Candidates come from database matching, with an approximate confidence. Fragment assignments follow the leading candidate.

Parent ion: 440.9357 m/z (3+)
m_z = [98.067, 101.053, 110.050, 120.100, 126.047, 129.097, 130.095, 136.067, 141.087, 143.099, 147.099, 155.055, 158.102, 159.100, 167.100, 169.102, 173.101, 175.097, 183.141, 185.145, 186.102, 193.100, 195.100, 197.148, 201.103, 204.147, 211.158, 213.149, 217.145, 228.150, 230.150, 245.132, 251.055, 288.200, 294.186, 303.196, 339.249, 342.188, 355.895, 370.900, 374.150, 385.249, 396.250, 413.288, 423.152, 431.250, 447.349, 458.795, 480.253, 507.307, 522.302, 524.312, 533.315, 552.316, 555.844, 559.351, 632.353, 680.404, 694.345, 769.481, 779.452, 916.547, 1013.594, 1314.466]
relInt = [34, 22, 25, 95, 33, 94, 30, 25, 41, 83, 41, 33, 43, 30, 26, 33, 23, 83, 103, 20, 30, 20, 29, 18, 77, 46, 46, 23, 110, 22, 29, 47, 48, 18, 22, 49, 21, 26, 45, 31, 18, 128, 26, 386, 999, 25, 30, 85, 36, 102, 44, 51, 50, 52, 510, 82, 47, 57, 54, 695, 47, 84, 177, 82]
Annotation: 303.196 (y(2) +VK(cam)), 431.250 (y(3) +Q), 559.351 (y(4) +K), 769.481 (y(6) +PL), 385.249 (y(6)(2+)), 916.547 (y(7) +F), 1013.594 (y(8) +P), 507.307 (y(8)(2+)), 555.844 (y(9)(2+) +P), 552.316 (b(5)), 680.404 (int. PPFPLK)
Best match: LPPPFPLKQVK(cam)
Posterior probability: 45%
Neutral mass: 1319.785 Da

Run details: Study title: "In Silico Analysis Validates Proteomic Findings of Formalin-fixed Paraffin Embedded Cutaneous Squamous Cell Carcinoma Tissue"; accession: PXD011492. The sample under study is from Homo sapiens. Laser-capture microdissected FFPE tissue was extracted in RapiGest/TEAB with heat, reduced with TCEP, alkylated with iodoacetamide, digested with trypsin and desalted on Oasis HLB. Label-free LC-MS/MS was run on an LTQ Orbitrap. Sample details: material: skin tissue, formalin-fixed paraffin-embedded, laser-capture microdissected; clinical group: cutaneous squamous cell carcinoma tumor. The enzyme used for digestion was trypsin. For these measurements the instrument was LTQ Orbitrap.